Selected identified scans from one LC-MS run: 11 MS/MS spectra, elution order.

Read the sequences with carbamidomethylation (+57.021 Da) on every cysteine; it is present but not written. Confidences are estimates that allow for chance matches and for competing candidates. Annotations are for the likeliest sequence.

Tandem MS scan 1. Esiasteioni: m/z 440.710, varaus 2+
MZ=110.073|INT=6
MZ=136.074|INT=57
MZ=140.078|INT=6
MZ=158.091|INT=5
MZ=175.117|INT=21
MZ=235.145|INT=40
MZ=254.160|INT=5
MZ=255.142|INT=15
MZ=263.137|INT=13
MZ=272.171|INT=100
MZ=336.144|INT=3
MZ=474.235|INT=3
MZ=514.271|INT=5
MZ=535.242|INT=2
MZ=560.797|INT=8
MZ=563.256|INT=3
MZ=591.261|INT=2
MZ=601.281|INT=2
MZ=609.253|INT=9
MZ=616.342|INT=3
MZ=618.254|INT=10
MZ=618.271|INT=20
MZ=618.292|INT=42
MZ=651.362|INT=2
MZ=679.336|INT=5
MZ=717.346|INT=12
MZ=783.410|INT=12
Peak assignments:
| m/z | ion |
|---|---|
| 136.074 | Y immonium |
| 158.091 | y1-NH3 |
| 175.117 | y1 |
| 235.145 | a2 |
| 254.160 | y2-H2O |
| 255.142 | y2-NH3 |
| 263.137 | b2 |
| 272.171 | y2 |
| 474.235 | y4 |
| 591.261 | b6-H2O |
| 601.281 | y6-NH3 |
| 609.253 | b6 |
| 618.292 | y6 |
| 717.346 | y7 |
Match: YVGSSDPR, 99%
Formula: C37H57N11O14
Neutral mass: 879.405 Da

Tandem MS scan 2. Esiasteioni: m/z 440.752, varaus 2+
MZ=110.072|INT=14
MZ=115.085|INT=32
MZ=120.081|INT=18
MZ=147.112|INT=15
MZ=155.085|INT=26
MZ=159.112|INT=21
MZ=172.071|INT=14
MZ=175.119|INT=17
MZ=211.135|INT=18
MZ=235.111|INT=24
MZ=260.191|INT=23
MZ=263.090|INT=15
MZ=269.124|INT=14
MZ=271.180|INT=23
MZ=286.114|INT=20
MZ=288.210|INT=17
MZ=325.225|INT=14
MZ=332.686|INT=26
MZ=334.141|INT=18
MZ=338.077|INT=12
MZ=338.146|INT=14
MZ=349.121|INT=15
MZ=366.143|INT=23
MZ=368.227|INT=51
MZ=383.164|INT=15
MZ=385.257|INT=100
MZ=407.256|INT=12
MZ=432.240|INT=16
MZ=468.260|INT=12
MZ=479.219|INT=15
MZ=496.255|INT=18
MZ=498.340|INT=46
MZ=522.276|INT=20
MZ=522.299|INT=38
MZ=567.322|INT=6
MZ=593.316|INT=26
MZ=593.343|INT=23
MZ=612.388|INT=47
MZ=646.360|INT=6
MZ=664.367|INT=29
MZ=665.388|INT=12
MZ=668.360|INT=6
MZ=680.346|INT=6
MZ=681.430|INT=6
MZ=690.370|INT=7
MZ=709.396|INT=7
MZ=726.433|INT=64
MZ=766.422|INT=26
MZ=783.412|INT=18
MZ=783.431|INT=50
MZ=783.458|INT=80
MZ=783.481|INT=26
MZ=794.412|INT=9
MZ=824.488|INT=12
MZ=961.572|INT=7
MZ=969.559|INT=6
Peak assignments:
| m/z | ion |
|---|---|
| 155.085 | b2 |
| 172.071 | int GN |
| 175.119 | y1 |
| 269.124 | b3 |
| 271.180 | y2-NH3 |
| 286.114 | int GNN |
| 288.210 | y2 |
| 366.143 | b4-NH3 |
| 368.227 | y3-NH3 |
| 383.164 | b4 |
| 385.257 | y3 |
| 432.240 | parent-NH3²⁺ |
| 468.260 | a5 |
| 479.219 | b5-NH3 |
| 496.255 | b5 |
| 498.340 | y4 |
| 593.316 | b6 |
| 612.388 | y5 |
| 709.396 | y6-NH3 |
| 726.433 | y6 |
| 766.422 | y7-NH3 |
| 783.458 | y7 |
Match: PGNNLPLR, 90%
Formula: C38H65N13O11
Neutral mass: 879.489 Da

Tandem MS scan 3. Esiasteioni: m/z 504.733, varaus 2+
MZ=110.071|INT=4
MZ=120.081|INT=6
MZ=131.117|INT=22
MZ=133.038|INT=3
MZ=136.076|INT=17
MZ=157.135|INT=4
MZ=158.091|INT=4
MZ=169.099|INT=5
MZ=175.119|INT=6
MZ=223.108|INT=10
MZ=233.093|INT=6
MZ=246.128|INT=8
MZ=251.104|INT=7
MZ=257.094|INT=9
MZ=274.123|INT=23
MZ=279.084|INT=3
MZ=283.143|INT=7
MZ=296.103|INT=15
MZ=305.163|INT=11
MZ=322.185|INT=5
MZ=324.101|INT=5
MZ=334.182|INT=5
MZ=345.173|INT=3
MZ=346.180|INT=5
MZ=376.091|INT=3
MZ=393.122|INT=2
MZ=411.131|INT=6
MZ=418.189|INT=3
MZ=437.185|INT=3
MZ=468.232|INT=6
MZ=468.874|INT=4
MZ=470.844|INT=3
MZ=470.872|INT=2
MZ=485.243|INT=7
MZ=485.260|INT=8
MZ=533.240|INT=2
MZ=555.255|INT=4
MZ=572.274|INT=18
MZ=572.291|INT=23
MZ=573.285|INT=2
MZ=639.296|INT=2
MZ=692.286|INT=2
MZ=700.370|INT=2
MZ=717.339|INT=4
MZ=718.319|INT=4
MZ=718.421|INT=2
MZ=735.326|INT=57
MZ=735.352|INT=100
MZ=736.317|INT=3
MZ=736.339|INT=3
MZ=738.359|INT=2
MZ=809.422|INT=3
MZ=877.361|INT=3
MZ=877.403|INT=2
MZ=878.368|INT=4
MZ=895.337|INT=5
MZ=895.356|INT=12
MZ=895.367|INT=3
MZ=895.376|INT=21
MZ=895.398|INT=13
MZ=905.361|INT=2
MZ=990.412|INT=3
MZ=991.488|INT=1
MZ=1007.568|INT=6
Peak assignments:
| m/z | ion |
|---|---|
| 120.081 | F immonium |
| 136.076 | Y immonium |
| 158.091 | y1-NH3 |
| 175.119 | y1 |
| 223.108 | int YS-CO |
| 233.093 | int YS-H2O |
| 246.128 | a2 |
| 251.104 | int YS |
| 274.123 | b2 |
| 296.103 | int CY-CO |
| 305.163 | y2-NH3 |
| 322.185 | y2 |
| 324.101 | int CY |
| 393.122 | int CYS-H2O |
| 411.131 | int CYS |
| 437.185 | b3 |
| 468.232 | y3-NH3 |
| 485.243 | y3 |
| 555.255 | y4-NH3 |
| 572.291 | y4 |
| 573.285 | y4 13C |
| 717.339 | y5-H2O |
| 718.319 | y5-NH3 |
| 735.352 | y5 |
| 877.361 | y6-H2O |
| 878.368 | y6-NH3 |
| 895.376 | y6 |
Match: LCYSYFR, 99%
Formula: C47H65N11O12S
Neutral mass: 1007.451 Da

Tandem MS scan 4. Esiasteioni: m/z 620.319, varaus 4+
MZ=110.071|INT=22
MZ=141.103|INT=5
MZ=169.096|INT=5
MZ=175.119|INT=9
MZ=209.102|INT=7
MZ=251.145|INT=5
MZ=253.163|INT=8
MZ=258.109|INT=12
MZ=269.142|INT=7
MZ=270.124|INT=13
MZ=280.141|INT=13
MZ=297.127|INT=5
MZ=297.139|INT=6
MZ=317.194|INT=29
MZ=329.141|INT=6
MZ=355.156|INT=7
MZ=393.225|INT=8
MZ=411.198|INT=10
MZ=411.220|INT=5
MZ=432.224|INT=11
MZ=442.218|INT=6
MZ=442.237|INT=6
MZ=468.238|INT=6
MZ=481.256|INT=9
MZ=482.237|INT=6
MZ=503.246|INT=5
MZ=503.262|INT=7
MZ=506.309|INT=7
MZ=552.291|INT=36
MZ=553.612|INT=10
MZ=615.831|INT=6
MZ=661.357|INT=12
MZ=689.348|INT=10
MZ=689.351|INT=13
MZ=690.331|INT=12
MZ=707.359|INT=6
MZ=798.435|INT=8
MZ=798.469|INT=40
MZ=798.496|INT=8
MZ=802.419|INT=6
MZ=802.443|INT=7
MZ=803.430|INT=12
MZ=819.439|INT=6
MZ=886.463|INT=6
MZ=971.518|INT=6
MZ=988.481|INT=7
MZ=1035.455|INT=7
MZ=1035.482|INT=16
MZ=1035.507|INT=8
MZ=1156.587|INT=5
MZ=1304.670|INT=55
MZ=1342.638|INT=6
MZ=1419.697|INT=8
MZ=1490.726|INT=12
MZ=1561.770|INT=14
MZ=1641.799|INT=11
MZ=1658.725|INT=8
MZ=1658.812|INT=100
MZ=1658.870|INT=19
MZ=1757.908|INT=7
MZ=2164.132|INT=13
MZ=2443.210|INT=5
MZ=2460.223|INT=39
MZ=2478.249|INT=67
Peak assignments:
| m/z | ion |
|---|---|
| 110.071 | H immonium |
| 141.103 | int PA-CO |
| 169.096 | int PA |
| 175.119 | y1 |
| 209.102 | int AH |
| 258.109 | int AAD |
| 280.141 | int AAH |
| 297.139 | b2-H2O |
| 317.194 | y3 |
| 329.141 | int ADAA |
| 355.156 | int PAAD |
| 393.225 | int LAAH |
| 411.198 | b3-NH3 |
| 432.224 | y4 |
| 468.238 | int PAADL |
| 481.256 | b4-H2O |
| 482.237 | b4-NH3 |
| 503.262 | y5 |
| 552.291 | b5-H2O |
| 553.612 | y16³⁺ |
| 615.831 | parent-H2O⁴⁺ |
| 689.351 | b6-H2O |
| 690.331 | b6-NH3 |
| 707.359 | b6 |
| 802.443 | b7-H2O |
| 803.430 | b7-NH3 |
| 886.463 | y17²⁺ |
| 971.518 | b9-NH3 |
| 1035.482 | y10 |
| 1156.587 | b11-H2O |
| 1304.670 | y12 |
| 1419.697 | y13 |
| 1490.726 | y14 |
| 1561.770 | y15 |
| 1641.799 | y16-NH3 |
| 1658.812 | y16 |
| 1757.908 | b16-NH3 |
| 2164.132 | y21 |
| 2478.249 | parent |
Match: QWLAAHLPAADLRPAYSNADAAR, 99%
Formula: C110H168N34O32
Neutral mass: 2477.247 Da

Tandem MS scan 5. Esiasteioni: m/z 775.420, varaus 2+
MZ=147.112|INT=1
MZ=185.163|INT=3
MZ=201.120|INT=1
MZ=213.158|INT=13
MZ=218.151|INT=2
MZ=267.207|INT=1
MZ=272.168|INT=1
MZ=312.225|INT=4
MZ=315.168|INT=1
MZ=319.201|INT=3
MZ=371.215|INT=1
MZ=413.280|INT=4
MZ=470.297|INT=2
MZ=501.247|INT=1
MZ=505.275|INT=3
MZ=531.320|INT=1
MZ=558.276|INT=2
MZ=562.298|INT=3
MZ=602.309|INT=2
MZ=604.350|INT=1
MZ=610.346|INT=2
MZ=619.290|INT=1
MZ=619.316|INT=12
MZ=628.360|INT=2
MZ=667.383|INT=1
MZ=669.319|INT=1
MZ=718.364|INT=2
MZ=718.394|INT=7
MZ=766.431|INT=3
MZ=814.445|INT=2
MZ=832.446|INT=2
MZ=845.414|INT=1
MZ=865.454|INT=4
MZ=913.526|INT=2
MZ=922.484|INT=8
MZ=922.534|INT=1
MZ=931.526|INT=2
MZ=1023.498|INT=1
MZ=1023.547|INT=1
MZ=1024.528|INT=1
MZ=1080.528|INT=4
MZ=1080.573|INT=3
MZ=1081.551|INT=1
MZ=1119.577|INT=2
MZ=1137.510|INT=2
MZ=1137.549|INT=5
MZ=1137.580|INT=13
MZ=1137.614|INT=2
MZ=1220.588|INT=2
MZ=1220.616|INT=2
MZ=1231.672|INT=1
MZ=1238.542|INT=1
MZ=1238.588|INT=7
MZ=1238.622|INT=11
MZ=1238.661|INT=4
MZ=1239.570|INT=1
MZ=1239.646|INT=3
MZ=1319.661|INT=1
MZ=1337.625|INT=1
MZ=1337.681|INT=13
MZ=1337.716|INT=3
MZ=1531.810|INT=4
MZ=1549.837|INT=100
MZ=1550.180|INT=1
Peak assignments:
| m/z | ion |
|---|---|
| 147.112 | y1 |
| 185.163 | a2 |
| 201.120 | y2-NH3 |
| 213.158 | b2 |
| 218.151 | y2 |
| 312.225 | b3 |
| 315.168 | int VTGG |
| 319.201 | y3 |
| 413.280 | b4 |
| 470.297 | b5 |
| 505.275 | y4 |
| 562.298 | y5 |
| 602.309 | y6-NH3 |
| 610.346 | b7-H2O |
| 619.316 | y6 |
| 628.360 | b7 |
| 667.383 | b8-H2O |
| 718.394 | y7 |
| 766.431 | parent-H2O²⁺ |
| 814.445 | b9-H2O |
| 832.446 | b9 |
| 865.454 | y8 |
| 913.526 | b10-H2O |
| 922.484 | y9 |
| 931.526 | b10 |
| 1023.547 | y10 |
| 1080.528 | y11 |
| 1119.577 | y12-H2O |
| 1137.580 | y12 |
| 1220.616 | y13-H2O |
| 1231.672 | b13 |
| 1238.622 | y13 |
| 1239.646 | y13 13C |
| 1319.661 | y14-H2O |
| 1337.681 | y14 |
| 1549.837 | parent |
Match: VLVTGGTGFVGGWTAK, 99%
Formula: C72H112N18O20
Neutral mass: 1548.825 Da

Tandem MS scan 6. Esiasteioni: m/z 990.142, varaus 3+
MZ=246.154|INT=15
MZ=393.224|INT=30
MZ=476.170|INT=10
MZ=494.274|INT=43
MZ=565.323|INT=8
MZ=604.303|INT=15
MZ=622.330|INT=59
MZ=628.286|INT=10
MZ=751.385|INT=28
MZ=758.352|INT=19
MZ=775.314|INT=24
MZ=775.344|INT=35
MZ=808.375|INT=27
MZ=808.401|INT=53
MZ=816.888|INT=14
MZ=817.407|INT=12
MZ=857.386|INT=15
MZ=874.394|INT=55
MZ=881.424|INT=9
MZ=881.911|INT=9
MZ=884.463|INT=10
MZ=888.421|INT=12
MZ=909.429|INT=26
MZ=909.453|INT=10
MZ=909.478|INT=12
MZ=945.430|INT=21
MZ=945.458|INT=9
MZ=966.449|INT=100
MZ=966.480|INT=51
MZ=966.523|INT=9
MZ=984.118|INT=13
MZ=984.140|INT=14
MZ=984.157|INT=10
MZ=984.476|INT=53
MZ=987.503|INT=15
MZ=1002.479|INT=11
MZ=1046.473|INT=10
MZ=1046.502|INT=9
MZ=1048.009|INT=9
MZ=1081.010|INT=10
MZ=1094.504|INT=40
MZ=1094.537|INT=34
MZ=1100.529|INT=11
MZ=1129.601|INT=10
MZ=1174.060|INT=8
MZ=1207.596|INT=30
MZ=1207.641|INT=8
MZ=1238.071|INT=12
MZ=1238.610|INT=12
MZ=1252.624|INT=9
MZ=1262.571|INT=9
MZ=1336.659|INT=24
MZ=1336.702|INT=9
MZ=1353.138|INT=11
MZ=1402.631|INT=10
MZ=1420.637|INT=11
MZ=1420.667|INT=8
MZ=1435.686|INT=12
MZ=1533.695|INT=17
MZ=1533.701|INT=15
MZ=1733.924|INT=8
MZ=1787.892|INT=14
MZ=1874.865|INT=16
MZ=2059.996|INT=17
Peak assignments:
| m/z | ion |
|---|---|
| 246.154 | y2 |
| 393.224 | y3 |
| 494.274 | y4 |
| 565.323 | y5 |
| 604.303 | y12²⁺ |
| 622.330 | y6 |
| 751.385 | y7 |
| 775.314 | b7 |
| 808.401 | y8 |
| 816.888 | y16-NH3²⁺ |
| 857.386 | b8-NH3 |
| 874.394 | b8 |
| 881.424 | b9-CH4SO |
| 909.453 | y9 |
| 945.430 | b9 |
| 966.449 | y10 |
| 984.140 | parent-H2O³⁺ |
| 984.476 | parent-NH3³⁺ |
| 1046.473 | b10 |
| 1048.009 | y21²⁺ |
| 1094.537 | y11 |
| 1207.596 | y12 |
| 1262.571 | b12 |
| 1336.659 | y13 |
| 1402.631 | b14-H2O |
| 1420.637 | b14 |
| 1435.686 | y14 |
| 1533.701 | b15 |
| 1874.865 | b18 |
| 2059.996 | b20 |
Match: AEVDM[Oxidation]NVVATDTGTLVEIQGTGEGATFAR, 99%
Formula: C124H202N34O48S
Neutral mass: 2967.404 Da

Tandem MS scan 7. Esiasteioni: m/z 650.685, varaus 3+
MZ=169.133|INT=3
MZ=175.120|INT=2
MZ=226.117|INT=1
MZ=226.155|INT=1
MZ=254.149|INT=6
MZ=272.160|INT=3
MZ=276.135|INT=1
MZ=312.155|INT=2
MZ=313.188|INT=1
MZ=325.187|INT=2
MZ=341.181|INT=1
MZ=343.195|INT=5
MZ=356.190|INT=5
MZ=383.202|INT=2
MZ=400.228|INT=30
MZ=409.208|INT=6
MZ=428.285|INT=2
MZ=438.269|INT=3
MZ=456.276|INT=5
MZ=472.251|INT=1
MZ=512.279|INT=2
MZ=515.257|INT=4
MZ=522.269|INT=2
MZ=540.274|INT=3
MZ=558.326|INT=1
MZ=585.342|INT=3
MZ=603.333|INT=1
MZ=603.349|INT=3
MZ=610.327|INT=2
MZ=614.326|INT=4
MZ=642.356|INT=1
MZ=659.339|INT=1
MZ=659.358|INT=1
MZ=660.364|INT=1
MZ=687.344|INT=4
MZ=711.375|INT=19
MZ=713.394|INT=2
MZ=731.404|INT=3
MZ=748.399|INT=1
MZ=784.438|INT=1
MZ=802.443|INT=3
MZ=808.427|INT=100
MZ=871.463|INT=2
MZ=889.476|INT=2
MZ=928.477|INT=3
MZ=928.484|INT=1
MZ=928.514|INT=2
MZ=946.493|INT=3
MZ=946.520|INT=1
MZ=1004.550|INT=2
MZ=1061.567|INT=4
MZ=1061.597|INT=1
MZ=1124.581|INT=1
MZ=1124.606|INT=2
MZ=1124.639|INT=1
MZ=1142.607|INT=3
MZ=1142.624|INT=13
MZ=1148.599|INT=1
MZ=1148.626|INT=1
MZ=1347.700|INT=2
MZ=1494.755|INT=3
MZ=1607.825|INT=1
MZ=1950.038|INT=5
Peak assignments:
| m/z | ion |
|---|---|
| 175.120 | y1 |
| 226.117 | int PQ |
| 254.149 | b3-H2O |
| 272.160 | b3 |
| 276.135 | int FGA |
| 312.155 | int PVD |
| 325.187 | b4-H2O |
| 341.181 | int SGPV |
| 343.195 | b4 |
| 356.190 | y6²⁺ |
| 383.202 | y3-NH3 |
| 400.228 | y3 |
| 409.208 | int PPVD |
| 428.285 | a5 |
| 438.269 | b5-H2O |
| 456.276 | b5 |
| 515.257 | y4 |
| 585.342 | b6-H2O |
| 603.349 | b6 |
| 610.327 | y12²⁺ |
| 614.326 | y5 |
| 642.356 | b7-H2O |
| 660.364 | b7 |
| 711.375 | y6 |
| 713.394 | b8-H2O |
| 731.404 | b8 |
| 784.438 | b9-H2O |
| 802.443 | b9 |
| 808.427 | y7 |
| 871.463 | b10-H2O |
| 889.476 | b10 |
| 928.484 | b11-H2O |
| 946.493 | b11 |
| 1004.550 | y9 |
| 1061.567 | y10 |
| 1124.606 | b13-H2O |
| 1142.624 | b13 |
| 1148.599 | y11 |
| 1347.700 | y14 |
| 1494.755 | y15 |
| 1607.825 | y16 |
| 1950.038 | parent |
Match: GTLALFGAASGPVPPVDPQR, 99%
Formula: C88H140N24O26
Neutral mass: 1949.033 Da

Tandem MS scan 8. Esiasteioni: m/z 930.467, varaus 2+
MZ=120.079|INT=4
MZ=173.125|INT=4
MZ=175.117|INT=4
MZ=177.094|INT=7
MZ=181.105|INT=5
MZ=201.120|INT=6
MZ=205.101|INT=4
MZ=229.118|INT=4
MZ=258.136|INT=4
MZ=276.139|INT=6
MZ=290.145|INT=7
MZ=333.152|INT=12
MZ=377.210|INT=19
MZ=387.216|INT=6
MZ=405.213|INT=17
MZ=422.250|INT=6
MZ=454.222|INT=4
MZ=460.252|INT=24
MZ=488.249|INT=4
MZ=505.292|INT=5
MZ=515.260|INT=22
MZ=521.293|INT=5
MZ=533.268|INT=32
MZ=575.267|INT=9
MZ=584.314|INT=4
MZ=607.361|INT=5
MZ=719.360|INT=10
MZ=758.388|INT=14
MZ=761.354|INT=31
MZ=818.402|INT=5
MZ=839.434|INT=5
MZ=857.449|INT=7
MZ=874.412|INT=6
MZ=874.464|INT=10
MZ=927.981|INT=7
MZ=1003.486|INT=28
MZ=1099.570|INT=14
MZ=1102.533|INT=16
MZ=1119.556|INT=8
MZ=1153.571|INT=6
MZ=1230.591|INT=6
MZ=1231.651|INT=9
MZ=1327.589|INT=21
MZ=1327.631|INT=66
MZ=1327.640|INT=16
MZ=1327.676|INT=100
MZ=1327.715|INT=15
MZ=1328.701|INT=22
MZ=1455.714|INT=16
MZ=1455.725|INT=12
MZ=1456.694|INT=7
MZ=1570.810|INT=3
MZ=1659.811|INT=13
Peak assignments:
| m/z | ion |
|---|---|
| 120.079 | F immonium |
| 173.125 | a2 |
| 175.117 | y1 |
| 201.120 | b2 |
| 205.101 | int GF |
| 229.118 | int VE |
| 258.136 | b3 |
| 276.139 | int FQ |
| 290.145 | y2 |
| 333.152 | int GFQ |
| 387.216 | b4-H2O |
| 405.213 | b4 |
| 454.222 | int PQVE |
| 460.252 | y4 |
| 515.260 | b5-H2O |
| 533.268 | b5 |
| 575.267 | y5 |
| 719.360 | y12-H2O²⁺ |
| 758.388 | b7 |
| 761.354 | y6 |
| 839.434 | b8-H2O |
| 857.449 | b8 |
| 874.464 | y7 |
| 1003.486 | y8 |
| 1099.570 | b10 |
| 1102.533 | y9 |
| 1230.591 | y10 |
| 1327.676 | y11 |
| 1328.701 | y11 13C |
| 1455.725 | y12 |
| 1570.810 | b14 |
| 1659.811 | y14 |
Match: SIGFQPQVEIWDGIDR, 99%
Formula: C84H126N22O26
Neutral mass: 1858.919 Da

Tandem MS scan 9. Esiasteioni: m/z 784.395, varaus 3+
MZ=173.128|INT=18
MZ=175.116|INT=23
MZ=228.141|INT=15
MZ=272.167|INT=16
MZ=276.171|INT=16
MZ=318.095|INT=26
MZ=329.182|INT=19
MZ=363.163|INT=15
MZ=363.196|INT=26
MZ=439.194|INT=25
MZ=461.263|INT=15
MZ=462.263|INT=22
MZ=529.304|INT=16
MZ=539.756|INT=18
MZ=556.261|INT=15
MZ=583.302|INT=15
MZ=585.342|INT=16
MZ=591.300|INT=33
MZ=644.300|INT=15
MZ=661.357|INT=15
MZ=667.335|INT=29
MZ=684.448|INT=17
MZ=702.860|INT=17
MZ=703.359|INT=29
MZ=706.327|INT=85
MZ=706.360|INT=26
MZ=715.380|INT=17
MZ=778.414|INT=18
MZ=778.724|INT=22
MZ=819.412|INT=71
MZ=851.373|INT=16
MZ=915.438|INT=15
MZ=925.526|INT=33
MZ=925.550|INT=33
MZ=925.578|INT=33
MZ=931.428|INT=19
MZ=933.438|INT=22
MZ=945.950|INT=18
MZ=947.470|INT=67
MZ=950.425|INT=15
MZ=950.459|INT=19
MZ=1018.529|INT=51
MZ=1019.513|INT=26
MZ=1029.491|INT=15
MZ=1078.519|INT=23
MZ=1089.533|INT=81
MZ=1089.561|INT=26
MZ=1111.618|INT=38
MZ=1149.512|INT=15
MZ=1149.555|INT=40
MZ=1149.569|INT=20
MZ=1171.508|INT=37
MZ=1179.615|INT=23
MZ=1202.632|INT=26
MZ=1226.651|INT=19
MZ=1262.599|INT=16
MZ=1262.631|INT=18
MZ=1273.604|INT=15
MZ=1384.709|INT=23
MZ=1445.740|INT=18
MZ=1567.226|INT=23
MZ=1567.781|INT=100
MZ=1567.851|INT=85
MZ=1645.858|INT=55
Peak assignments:
| m/z | ion |
|---|---|
| 173.128 | a2 |
| 175.116 | y1 |
| 276.171 | y2 |
| 363.196 | y3 |
| 462.263 | y4 |
| 556.261 | b7-H2O |
| 591.300 | y5 |
| 706.327 | y6 |
| 778.414 | parent-H2O³⁺ |
| 778.724 | parent-NH3³⁺ |
| 819.412 | y7 |
| 851.373 | b9 |
| 933.438 | b10-NH3 |
| 947.470 | y8 |
| 950.459 | b10 |
| 1018.529 | y9 |
| 1078.519 | b11 |
| 1089.561 | y10 |
| 1149.555 | b12 |
| 1202.632 | y11 |
| 1262.631 | b13 |
| 1384.709 | y13-NH3 |
| 1645.858 | b17 |
Match: TVTGGSANYVQAIAAQLDEVSTR, 99%
Formula: C99H163N29O37
Neutral mass: 2350.163 Da
Apparently also in the isolation window: ATVADWPEGLAAVLR (2+), giving b6 644.300, y9 925.550, y10 1111.618, y11 1226.651

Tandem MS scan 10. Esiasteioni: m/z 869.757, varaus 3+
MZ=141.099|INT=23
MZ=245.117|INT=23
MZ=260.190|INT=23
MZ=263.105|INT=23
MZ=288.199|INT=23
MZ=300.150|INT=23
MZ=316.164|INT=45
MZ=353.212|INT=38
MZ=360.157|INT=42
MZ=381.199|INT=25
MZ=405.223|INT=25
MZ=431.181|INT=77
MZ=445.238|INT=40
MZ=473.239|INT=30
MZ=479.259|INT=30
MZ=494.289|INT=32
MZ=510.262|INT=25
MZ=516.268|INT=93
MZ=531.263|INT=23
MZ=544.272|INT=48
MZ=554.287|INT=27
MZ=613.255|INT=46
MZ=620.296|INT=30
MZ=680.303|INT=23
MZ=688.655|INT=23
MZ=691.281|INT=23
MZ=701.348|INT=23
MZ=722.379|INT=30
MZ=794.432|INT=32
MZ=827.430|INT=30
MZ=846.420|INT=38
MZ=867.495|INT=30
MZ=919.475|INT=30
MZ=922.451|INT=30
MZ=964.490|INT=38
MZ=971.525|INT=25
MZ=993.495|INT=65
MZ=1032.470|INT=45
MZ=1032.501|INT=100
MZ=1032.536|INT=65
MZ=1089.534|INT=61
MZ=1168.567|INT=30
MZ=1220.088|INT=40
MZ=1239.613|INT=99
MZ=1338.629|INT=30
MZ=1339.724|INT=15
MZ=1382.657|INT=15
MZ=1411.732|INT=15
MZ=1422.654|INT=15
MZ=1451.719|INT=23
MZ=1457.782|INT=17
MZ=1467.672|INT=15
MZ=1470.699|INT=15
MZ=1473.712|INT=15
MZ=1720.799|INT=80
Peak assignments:
| m/z | ion |
|---|---|
| 141.099 | a2 |
| 260.190 | y2 |
| 300.150 | int GEL |
| 316.164 | b3 |
| 360.157 | int PFD |
| 431.181 | b4 |
| 473.239 | int PFDL |
| 544.272 | b5 |
| 620.296 | y11²⁺ |
| 827.430 | y7 |
| 919.475 | y17²⁺ |
| 964.490 | y8 |
| 1032.501 | y19²⁺ |
| 1168.567 | y10 |
| 1220.088 | y22²⁺ |
| 1239.613 | y11 |
| 1338.629 | y12 |
| 1451.719 | y13 |
Match: APFDLPEAEGELVAGFHTEYSSLK, 99%
Formula: C119H175N27O39
Neutral mass: 2606.249 Da

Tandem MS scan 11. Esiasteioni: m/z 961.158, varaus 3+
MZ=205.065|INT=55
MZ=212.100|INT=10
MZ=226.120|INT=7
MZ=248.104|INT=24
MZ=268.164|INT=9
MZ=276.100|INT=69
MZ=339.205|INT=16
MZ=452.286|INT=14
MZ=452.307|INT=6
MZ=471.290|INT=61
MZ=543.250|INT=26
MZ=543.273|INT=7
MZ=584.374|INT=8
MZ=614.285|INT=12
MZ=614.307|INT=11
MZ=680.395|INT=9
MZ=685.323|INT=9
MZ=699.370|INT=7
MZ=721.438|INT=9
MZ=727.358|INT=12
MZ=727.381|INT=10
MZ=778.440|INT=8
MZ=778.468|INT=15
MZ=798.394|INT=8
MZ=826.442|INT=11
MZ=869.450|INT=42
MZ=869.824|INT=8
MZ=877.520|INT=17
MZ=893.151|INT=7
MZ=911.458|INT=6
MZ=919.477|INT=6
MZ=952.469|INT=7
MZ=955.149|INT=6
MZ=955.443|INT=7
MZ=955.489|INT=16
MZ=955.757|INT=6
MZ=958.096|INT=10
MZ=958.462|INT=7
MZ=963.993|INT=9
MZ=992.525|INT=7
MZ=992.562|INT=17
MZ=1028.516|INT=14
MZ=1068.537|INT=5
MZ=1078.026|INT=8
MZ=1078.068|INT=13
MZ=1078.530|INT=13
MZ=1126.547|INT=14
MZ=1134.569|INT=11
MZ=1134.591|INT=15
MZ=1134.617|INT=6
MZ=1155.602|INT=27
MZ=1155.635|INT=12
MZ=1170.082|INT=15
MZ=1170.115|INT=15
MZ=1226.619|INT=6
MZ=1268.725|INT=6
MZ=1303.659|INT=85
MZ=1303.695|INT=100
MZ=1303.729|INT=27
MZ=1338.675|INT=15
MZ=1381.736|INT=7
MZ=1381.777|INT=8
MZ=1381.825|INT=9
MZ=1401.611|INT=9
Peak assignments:
| m/z | ion |
|---|---|
| 205.065 | b2 |
| 212.100 | b3-CH4SO |
| 226.120 | int GAP |
| 248.104 | a3 |
| 268.164 | int PGL |
| 276.100 | b3 |
| 339.205 | int APGL |
| 452.286 | int PGLAI |
| 471.290 | y5 |
| 543.250 | b6 |
| 584.374 | y6 |
| 614.307 | b7 |
| 721.438 | y7 |
| 727.381 | b8 |
| 778.468 | y8 |
| 826.442 | b9 |
| 869.450 | y25³⁺ |
| 877.520 | y9 |
| 893.151 | y26³⁺ |
| 911.458 | y17-H2O²⁺ |
| 955.149 | parent-H2O³⁺ |
| 955.489 | b10 |
| 963.993 | y18²⁺ |
| 992.562 | y10 |
| 1028.516 | y19²⁺ |
| 1078.068 | y20²⁺ |
| 1134.591 | y21²⁺ |
| 1155.602 | y11 |
| 1170.115 | y22²⁺ |
| 1226.619 | y23²⁺ |
| 1268.725 | y12 |
| 1303.695 | y25²⁺ |
| 1381.777 | y13 |
| 1401.611 | b14 |
Match: M[Oxidation]GAPGLAIVESDEDVLLYDVGHIPGAVK, 99%
Formula: C128H205N31O42S
Neutral mass: 2880.452 Da

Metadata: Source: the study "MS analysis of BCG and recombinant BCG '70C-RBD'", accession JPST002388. The study checks expression of a recombinant fusion protein (MPB70 C-terminal region with the SARS-CoV-2 spike receptor-binding domain) in Mycobacterium bovis BCG. Culture filtrate and cell lysate of parental BCG and recombinant BCG 70C-RBD were separated by SDS-PAGE, and bands near 40 and 60 kDa were analysed by LC-MS/MS. Sauton medium cultures; culture filtrate and cell lysate separated by SDS-PAGE; 40 and 60 kDa bands excised, reduced, alkylated, in-gel trypsin digestion; nanoLC on TripleTOF 5600+ in data-dependent mode. Sample conditions: organism: Mycobacterium bovis BCG; medium: Sauton medium; extract: SDS-PAGE gel band, in-gel trypsin digest. Protease for the digest: trypsin. The instrument used was TripleTOF 5600.